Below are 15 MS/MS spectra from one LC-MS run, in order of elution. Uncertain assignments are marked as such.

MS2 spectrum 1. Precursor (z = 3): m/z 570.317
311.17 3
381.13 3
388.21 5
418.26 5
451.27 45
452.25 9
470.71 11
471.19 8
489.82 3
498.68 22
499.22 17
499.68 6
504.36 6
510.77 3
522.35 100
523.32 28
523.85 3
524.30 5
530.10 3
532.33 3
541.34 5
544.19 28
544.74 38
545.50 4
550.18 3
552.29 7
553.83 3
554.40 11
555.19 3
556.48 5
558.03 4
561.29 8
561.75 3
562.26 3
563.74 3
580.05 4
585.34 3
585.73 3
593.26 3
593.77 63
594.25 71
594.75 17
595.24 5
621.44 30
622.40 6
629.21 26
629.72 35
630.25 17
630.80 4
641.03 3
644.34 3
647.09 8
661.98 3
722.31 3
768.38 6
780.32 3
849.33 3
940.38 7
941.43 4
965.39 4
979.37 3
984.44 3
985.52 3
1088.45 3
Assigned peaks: 451.27: y1, 452.25: y1 iso1, 470.71: b5(2+), 522.35: y2, 523.32: y2 iso1, 541.34: a2, 544.74: b6(2+), 594.25: b7(2+), 621.44: y3, 622.40: y3 iso1, 629.72: b8(2+), 768.38: y4, 780.32: b4, 940.38: b5, 941.43: b5 iso1
Top hit: [TMTpro]-TYPNC[Carbamidomethyl]FVAK[TMTpro] picked at isotope +1 (confident, 99%)
Modifications: a TMTpro tag on the N-terminus, carbamidomethylation on C5 and a TMTpro tag on K9
Species: Homo sapiens
Stretches of unproven order: T1-N4

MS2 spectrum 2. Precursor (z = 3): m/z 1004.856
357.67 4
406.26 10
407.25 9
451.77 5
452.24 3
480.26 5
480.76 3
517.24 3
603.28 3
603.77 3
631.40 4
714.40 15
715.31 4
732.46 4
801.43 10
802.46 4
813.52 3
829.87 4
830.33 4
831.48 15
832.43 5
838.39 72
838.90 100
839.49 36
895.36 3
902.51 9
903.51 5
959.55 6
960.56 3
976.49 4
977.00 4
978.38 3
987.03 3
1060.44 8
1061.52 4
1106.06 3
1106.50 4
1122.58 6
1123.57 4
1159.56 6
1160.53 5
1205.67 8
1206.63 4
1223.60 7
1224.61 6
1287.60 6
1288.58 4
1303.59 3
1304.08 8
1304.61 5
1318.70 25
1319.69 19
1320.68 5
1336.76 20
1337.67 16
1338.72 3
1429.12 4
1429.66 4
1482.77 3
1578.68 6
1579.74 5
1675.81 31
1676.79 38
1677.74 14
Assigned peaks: 406.26: b1, 517.24: y4, 603.28: a3, 631.40: b3, 714.40: b4-H2O, 732.46: b4, 813.52: b5-H2O, 829.87: y15-H2O(2+), 831.48: b5, 832.43: b5 iso1, 838.90: y15(2+), 895.36: y16(2+), 902.51: b6, 903.51: b6 iso1, 959.55: b7, 960.56: b7 iso1, 976.49: b16(2+), 1106.06: b18(2+), 1122.58: b8, 1123.57: b8 iso1, 1205.67: b9-H2O, 1223.60: b9, 1224.61: b9 iso1, 1304.08: y24(2+), 1318.70: b10-H2O, 1336.76: b10, 1337.67: b10 iso1, 1482.77: y13, 1676.79: y15, 1677.74: y15 iso1
Top hit: [TMTpro]-TPQTVAGYTIPPGHQVC[Carbamidomethyl]VSPTVN[Deamidated]QR (possible, 45%) or [TMTpro]-TPQTVAGYTIPPGHQVC[Carbamidomethyl]VSPTVNQ[Deamidated]R (unlikely, 30%) or [TMTpro]-TPQTVAGYTIPPGHQ[Deamidated]VC[Carbamidomethyl]VSPTVNQR (unlikely, 15%)
The peaks do not settle the modification site.
Species: Homo sapiens

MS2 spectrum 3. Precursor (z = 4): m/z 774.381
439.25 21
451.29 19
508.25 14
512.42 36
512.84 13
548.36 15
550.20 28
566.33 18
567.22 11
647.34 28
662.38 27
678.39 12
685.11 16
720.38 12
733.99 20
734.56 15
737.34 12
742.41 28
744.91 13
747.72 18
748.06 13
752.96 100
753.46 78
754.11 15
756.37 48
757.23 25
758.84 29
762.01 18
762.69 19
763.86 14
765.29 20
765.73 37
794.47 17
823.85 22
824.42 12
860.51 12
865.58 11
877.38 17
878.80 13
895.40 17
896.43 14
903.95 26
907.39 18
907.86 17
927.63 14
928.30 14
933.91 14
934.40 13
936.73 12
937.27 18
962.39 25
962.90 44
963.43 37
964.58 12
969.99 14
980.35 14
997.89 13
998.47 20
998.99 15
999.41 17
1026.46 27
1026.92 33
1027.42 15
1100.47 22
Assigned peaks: 548.36: b3, 647.34: b4, 752.96: b13(2+), 765.73: y6, 794.47: b5, 823.85: y15(2+), 895.40: b6, 933.91: y17(2+), 962.90: y18(2+), 997.89: y19(2+), 1026.92: y20(2+)
Top hit: [TMTpro]-EGGVFTFGAGGYGQLGHNSTSHEINPR picked at isotope +1 (confident, 98%)
Modifications: a TMTpro tag on the N-terminus
Species: Homo sapiens
Stretches of unproven order: E1-G3, G11-Y12, Q14-S21, H22-R27

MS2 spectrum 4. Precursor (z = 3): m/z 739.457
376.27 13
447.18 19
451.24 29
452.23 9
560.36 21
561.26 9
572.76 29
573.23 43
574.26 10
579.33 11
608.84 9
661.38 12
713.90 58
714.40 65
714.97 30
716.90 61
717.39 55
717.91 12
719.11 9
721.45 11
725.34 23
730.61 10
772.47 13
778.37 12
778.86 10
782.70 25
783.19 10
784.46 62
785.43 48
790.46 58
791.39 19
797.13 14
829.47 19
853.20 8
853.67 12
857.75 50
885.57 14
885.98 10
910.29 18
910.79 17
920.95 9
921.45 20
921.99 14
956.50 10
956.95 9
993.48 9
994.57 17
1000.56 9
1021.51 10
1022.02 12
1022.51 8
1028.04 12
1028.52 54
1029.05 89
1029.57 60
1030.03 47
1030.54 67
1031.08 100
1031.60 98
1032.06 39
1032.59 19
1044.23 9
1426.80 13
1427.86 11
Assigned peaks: 376.27: b1, 447.18: b2, 451.24: y1, 452.23: y1 iso1, 560.36: b3, 561.26: b3 iso1, 661.38: b4, 714.40: y7(2+), 772.47: b5-H2O, 778.37: y8(2+), 790.46: b5, 791.39: b5 iso1, 829.47: y9(2+), 885.57: y10(2+), 921.45: y11(2+), 1426.80: y7, 1427.86: y7 iso1
Top hit: [TMTpro]-AALTQ[Deamidated]AK[TMTpro]SQRTK[TMTpro] (unlikely, 30%) or [TMTpro]-AALTQAK[TMTpro]SQ[Deamidated]RTK[TMTpro] (unlikely, 5%)
The peaks do not settle the modification site.

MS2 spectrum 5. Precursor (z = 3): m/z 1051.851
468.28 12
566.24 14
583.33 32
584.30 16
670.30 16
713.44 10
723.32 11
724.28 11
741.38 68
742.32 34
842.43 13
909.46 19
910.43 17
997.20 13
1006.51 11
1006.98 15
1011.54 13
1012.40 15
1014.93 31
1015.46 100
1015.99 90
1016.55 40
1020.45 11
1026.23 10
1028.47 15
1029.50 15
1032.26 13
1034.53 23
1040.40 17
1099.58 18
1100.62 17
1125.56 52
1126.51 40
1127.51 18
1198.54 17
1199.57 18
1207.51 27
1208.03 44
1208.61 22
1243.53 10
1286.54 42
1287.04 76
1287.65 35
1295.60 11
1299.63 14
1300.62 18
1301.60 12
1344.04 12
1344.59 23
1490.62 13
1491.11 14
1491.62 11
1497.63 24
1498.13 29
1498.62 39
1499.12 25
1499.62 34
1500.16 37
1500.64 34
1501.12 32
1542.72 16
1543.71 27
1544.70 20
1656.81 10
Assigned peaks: 468.28: b1, 583.33: b2, 584.30: b2 iso1, 670.30: b3, 713.44: a4, 723.32: b4-H2O, 741.38: b4, 742.32: b4 iso1, 842.43: y4, 909.46: b6, 1011.54: y5-NH3, 1015.46: y16(2+), 1028.47: y5, 1099.58: y6, 1125.56: b8, 1126.51: b8 iso1, 1207.51: y20(2+), 1286.54: y22(2+), 1299.63: y8, 1344.04: y23(2+), 1498.62: b13, 1542.72: y10
Top hit: [TMTpro]-YDSAPATDGSGTALGWTVAWK[TMTpro]NNY (probable, 90%)
Modifications: a TMTpro tag on the N-terminus and a TMTpro tag on K21
Species: Streptomyces avidinii
Stretches of unproven order: P5-A6, T7-D8, G9-A13, G15-W16, T17-V18, K21-Y24

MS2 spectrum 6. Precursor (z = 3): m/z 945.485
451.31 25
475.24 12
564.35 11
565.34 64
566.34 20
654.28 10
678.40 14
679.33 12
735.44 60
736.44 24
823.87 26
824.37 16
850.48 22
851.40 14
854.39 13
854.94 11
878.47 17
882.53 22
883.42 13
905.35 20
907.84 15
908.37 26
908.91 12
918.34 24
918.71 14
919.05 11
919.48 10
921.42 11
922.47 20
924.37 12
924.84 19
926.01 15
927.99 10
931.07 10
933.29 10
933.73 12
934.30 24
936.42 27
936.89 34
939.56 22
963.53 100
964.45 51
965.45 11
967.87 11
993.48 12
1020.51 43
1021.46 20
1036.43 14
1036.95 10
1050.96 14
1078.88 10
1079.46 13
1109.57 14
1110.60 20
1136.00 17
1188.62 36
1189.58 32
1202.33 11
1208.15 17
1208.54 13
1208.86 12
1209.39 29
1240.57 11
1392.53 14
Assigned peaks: 451.31: y1, 475.24: b2, 565.34: y2, 566.34: y2 iso1, 678.40: y3, 735.44: y4, 823.87: y13(2+), 850.48: b6, 851.40: b6 iso1, 854.39: b15-H2O(2+), 882.53: y5, 883.42: y5 iso1, 936.89: y16(2+), 939.56: y6, 963.53: b7, 964.45: b7 iso1, 993.48: y17(2+), 1020.51: b8, 1021.46: b8 iso1, 1050.96: b19(2+), 1079.46: b20(2+), 1109.57: y8, 1136.00: b21(2+), 1188.62: b10, 1189.58: b10 iso1
Top hit: [TMTpro]-GIGM[Oxidation]GNIGPAGM[Dioxidation]GMEGIGFGINK[TMTpro] (possible, 55%) or [TMTpro]-GIGM[Oxidation]GNIGPAGMGM[Dioxidation]EGIGFGINK[TMTpro] (unlikely, 30%)
The peaks do not settle the modification site.
Species: Homo sapiens

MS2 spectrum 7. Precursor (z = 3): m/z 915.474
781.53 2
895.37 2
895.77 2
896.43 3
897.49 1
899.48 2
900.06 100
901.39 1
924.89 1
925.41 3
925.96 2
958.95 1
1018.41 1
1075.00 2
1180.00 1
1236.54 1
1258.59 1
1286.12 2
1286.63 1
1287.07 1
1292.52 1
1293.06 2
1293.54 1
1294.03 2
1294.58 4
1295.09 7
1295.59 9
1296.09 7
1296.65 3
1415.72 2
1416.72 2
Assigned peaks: 896.43: b6, 897.49: b6 iso1, 925.41: y15(2+), 1075.00: b16(2+)
Top hit: [TMTpro]-AQYGGDNYRPFC[Carbamidomethyl]TEALPLLVR (probable, 85%)
Modifications: a TMTpro tag on the N-terminus and carbamidomethylation on C12
Species: Homo sapiens
Stretches of unproven order: A1-D6, N7-L16, P17-R21

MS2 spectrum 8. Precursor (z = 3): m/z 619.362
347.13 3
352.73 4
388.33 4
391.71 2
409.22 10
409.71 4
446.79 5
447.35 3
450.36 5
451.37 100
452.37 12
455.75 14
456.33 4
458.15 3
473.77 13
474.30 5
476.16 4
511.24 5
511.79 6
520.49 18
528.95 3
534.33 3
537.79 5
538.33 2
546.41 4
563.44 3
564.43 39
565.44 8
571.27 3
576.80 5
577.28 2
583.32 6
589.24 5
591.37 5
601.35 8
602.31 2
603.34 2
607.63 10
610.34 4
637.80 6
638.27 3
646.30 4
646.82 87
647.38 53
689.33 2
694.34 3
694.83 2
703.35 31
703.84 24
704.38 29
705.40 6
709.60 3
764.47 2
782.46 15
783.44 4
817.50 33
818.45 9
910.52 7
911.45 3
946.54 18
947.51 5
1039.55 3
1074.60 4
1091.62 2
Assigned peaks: 352.73: b5(2+), 409.22: b6(2+), 451.37: y1, 452.37: y1 iso1, 455.75: y4(2+), 473.77: b7(2+), 520.49: y5(2+), 534.33: b3, 537.79: b8(2+), 546.41: y2-H2O, 564.43: y2, 565.44: y2 iso1, 576.80: y6(2+), 591.37: b4, 646.82: b9(2+), 703.35: b10(2+), 764.47: y3-H2O, 782.46: y3, 783.44: y3 iso1, 817.50: b6, 818.45: b6 iso1, 910.52: y4, 911.45: y4 iso1, 946.54: b7, 947.51: b7 iso1, 1039.55: y5, 1074.60: b8
Top hit: [TMTpro]-GTAGLLEQW[Dioxidation]LK[TMTpro] (probable, 90%)
Modifications: a TMTpro tag on the N-terminus, dioxidation on W9 and a TMTpro tag on K11
Species: Homo sapiens
Stretches of unproven order: G1-A3

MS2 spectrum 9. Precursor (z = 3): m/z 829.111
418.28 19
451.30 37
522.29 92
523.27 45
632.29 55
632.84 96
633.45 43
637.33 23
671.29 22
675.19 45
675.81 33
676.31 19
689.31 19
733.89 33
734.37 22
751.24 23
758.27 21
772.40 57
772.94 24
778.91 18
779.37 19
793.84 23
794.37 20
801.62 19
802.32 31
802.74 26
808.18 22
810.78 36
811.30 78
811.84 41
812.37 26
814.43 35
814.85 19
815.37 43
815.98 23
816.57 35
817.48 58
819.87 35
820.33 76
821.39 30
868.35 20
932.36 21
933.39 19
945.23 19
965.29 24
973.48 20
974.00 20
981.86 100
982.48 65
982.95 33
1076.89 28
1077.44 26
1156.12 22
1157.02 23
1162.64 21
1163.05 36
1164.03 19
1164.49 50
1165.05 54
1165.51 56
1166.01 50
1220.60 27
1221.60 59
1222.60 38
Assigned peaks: 418.28: b1, 522.29: y4, 632.29: b8(2+), 637.33: y5, 689.31: b9(2+) or y17(3+), 811.30: b11(2+), 981.86: b14(2+), 1220.60: y10
Top hit: [TMTpro]-LRNPYSIDNNELLDFLSR picked at isotope +2 (unlikely, 35%)

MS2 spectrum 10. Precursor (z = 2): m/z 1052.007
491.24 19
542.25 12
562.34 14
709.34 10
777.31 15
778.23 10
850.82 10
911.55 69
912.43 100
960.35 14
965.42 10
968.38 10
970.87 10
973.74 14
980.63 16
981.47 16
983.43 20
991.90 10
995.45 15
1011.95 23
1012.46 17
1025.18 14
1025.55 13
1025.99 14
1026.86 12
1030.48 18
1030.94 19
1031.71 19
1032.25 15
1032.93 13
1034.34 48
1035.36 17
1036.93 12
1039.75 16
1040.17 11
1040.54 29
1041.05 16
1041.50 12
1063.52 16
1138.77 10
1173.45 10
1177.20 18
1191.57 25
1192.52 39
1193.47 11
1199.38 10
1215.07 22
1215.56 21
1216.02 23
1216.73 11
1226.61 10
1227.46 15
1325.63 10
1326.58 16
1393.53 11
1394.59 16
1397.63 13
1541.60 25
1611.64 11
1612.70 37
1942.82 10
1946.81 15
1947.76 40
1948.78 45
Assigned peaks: 491.24: b1, 562.34: b2, 709.34: b3, 777.31: y7, 911.55: b5, 1012.46: a6, 1040.54: b6, 1191.57: y10, 1226.61: b7, 1325.63: b8, 1393.53: y12, 1611.64: y14
Top hit: [TMTpro]-WAFSDEWVAC[Carbamidomethyl]LGSNR picked at isotope +1 (probable, 85%)
Modifications: a TMTpro tag on the N-terminus and carbamidomethylation on C10
Species: Homo sapiens
Stretches of unproven order: S4-D5, A9-R15

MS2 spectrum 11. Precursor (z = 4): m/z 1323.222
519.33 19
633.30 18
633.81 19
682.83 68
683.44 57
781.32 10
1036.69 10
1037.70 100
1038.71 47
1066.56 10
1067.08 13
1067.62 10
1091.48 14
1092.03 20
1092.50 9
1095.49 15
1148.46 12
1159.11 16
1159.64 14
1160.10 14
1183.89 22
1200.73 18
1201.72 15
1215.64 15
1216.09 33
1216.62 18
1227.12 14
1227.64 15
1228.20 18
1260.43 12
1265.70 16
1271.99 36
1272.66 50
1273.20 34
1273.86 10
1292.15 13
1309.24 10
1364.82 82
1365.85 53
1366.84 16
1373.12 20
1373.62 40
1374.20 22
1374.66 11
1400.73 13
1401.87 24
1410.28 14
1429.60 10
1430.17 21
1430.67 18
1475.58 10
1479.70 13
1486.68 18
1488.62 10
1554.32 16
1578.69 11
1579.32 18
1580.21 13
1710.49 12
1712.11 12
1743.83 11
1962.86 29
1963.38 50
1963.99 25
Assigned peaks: 519.33: y4(2+), 633.30: b6(2+), 682.83: b7(2+), 781.32: b9(2+), 1037.70: y4, 1038.71: y4 iso1, 1066.56: b14(2+), 1067.62: a4, 1091.48: y13(2+), 1148.46: y14(2+), 1159.11: b16(2+), 1183.89: y15(2+) or y5-NH3, 1200.73: y5, 1201.72: y5 iso1, 1216.09: b17(2+), 1227.12: y16(2+), 1265.70: b6, 1271.99: y6, 1272.66: b18(2+), 1364.82: b7, 1365.85: b7 iso1, 1373.62: y18(2+), 1400.73: y7, 1430.17: y19(2+), 1486.68: y20(2+), 1554.32: b23(2+), 1579.32: y22(2+), 1743.83: y25(2+), 1962.86: y29(2+)
Top hit: [TMTpro]-K[TMTpro]NPFGLVPVLENSQGQLIYESAITC[Carbamidomethyl]EYLDEAYPGK[TMTpro]K[TMTpro] picked at isotope +2 (possible, 45%) or [TMTpro]-K[TMTpro]NPFGLVPVLEN[Deamidated]SQGQLIYESAITC[Carbamidomethyl]EYLDEAYPGK[TMTpro]K[TMTpro] picked at isotope +1 (unlikely, 25%) or [TMTpro]-K[TMTpro]N[Deamidated]PFGLVPVLENSQGQLIYESAITC[Carbamidomethyl]EYLDEAYPGK[TMTpro]K[TMTpro] picked at isotope +1 (unlikely, 15%) or [TMTpro]-K[TMTpro]NPFGLVPVLENSQGQ[Deamidated]LIYESAITC[Carbamidomethyl]EYLDEAYPGK[TMTpro]K[TMTpro] picked at isotope +1 (unlikely, 10%)
The extra dalton could be deamidation or an isotope peak.
Species: Homo sapiens

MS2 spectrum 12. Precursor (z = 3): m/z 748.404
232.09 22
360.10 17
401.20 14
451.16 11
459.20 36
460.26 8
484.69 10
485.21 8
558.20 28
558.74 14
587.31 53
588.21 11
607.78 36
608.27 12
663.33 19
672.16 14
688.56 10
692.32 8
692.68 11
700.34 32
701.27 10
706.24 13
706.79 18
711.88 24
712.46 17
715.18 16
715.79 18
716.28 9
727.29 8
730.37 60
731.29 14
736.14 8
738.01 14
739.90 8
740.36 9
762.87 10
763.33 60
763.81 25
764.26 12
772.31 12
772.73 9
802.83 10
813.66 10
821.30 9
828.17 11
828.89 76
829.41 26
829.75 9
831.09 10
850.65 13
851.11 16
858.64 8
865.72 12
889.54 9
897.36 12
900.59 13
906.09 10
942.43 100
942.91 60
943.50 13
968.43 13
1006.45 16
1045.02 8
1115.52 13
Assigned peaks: 232.09: y2, 360.10: y3, 451.16: y8(2+), 459.20: y4, 460.26: y4 iso1, 485.21: b6(2+), 587.31: y5, 588.21: y5 iso1, 607.78: b8(2+), 663.33: b9-H2O(2+), 700.34: y6, 701.27: y6 iso1, 706.79: b10-H2O(2+), 715.79: b10(2+), 763.33: b11-H2O(2+), 772.31: b11(2+), 828.89: b12(2+), 897.36: b5, 900.59: y8, 942.43: b14(2+), 968.43: b6, 1006.45: b15(2+), 1115.52: b7
Top hit: [TMTpro]-SQDYVAFVESLLQVQGR (confident, 99%)
Modifications: a TMTpro tag on the N-terminus
Species: Homo sapiens
Stretches of unproven order: S1-V5, G16-R17

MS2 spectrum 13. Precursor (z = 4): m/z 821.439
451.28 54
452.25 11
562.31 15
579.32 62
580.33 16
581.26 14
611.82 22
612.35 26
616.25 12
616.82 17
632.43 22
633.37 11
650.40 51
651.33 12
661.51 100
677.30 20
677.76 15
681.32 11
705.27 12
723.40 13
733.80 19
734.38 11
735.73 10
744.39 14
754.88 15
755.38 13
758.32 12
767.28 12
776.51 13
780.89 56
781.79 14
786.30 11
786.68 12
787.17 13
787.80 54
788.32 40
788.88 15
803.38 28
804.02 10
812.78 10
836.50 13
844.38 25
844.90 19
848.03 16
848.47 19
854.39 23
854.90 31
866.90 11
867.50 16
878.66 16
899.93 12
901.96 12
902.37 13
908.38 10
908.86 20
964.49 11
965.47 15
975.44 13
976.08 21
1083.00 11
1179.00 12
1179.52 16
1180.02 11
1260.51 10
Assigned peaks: 451.28: y1, 452.25: y1 iso1, 723.40: b4, 787.80: y11(2+), 836.50: b5, 844.38: y12(2+), 854.90: b12(2+), 908.86: y13(2+), 964.49: b6
Top hit: [TMTpro]-ALYALQEEMLQLSQQLDASEQHK[TMTpro] picked at isotope +1 (probable, 85%)
Modifications: a TMTpro tag on the N-terminus and a TMTpro tag on K23
Species: Homo sapiens
Stretches of unproven order: A1-A4, E7-L10, S13-H22

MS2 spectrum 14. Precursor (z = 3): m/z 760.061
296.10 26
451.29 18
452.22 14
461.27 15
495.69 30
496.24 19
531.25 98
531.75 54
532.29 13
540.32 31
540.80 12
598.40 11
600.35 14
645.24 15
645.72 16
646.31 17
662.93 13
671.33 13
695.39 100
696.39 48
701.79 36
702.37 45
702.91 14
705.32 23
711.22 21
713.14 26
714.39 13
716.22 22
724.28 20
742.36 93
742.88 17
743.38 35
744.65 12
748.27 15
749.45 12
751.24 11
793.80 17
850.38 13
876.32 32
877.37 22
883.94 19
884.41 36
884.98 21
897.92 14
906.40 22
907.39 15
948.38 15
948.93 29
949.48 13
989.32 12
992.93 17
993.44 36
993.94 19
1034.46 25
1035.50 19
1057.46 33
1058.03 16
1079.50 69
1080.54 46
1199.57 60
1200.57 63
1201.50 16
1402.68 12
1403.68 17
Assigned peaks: 645.24: b9(2+), 695.39: b3, 696.39: b3 iso1, 702.37: b10(2+), 713.14: y6, 876.32: y7, 877.37: y7 iso1, 884.41: b13(2+), 989.32: y8, 993.44: b15(2+), 1057.46: b16(2+), 1079.50: b7, 1080.54: b7 iso1, 1199.57: y10, 1402.68: b10
Top hit: [TMTpro]-YNLPESAPLIYNSFAQF (probable, 90%)
Modifications: a TMTpro tag on the N-terminus
Species: Homo sapiens
Stretches of unproven order: Y1-L3, P4-A7, P8-L9, N12-S13, F14-A15

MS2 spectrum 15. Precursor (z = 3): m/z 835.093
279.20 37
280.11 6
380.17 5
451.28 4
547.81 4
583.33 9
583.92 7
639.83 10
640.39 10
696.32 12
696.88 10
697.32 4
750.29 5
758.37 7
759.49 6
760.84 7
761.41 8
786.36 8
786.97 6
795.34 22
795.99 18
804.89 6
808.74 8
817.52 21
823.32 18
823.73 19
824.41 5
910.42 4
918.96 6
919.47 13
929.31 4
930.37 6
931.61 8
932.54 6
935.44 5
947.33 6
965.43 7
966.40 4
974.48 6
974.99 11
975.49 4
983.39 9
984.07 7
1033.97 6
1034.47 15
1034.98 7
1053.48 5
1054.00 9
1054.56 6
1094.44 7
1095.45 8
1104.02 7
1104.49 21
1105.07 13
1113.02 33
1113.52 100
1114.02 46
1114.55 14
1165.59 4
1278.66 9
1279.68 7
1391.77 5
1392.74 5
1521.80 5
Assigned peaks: 279.20: y2, 380.17: y3, 583.33: b7(2+), 639.83: b8(2+), 696.32: b9(2+), 750.29: y7-H2O, 761.41: b10(2+), 795.34: b11-H2O(2+), 919.47: b13(2+), 931.61: b5, 932.54: b5 iso1, 965.43: y9-H2O, 974.48: b14-H2O(2+), 983.39: y9, 1034.47: b15(2+), 1053.48: b16-H2O(2+), 1095.45: y10-NH3, 1104.02: b17-H2O(2+), 1113.52: b17(2+), 1165.59: b7, 1278.66: b8, 1279.68: b8 iso1, 1391.77: b9
Top hit: [TMTpro]-AQQLWYAIIESQTETGTPY (probable, 90%)
Modifications: a TMTpro tag on the N-terminus
Species: Homo sapiens
Stretches of unproven order: A1-W5, Y6-A7, S11-T13, E14-T15, P18-Y19

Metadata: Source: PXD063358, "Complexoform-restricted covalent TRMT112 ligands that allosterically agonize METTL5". Organism: Homo sapiens. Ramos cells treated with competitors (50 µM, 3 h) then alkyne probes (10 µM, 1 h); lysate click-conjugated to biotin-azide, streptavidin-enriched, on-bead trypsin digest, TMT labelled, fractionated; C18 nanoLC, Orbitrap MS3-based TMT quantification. Recorded for this sample: strain: Ramos; material: cells; extract: streptavidin enrichment of probe-labelled proteins (protein-directed ABPP); method: TMT multiplex, MS3, Orbitrap; multiplexed conditions: DMSO or competitors FWG-1A, FWG-1B, FWG-2A, FWG-2B (50 µM, 3 h) followed by alkyne probes FWG-3A, FWG-3B, FWG-4A, FWG-4B (10 µM, 1 h); fraction: 09. Digest: trypsin. Method used for fragmentation: CID. Fragment masses are of low resolution, good to about 0.5 m/z.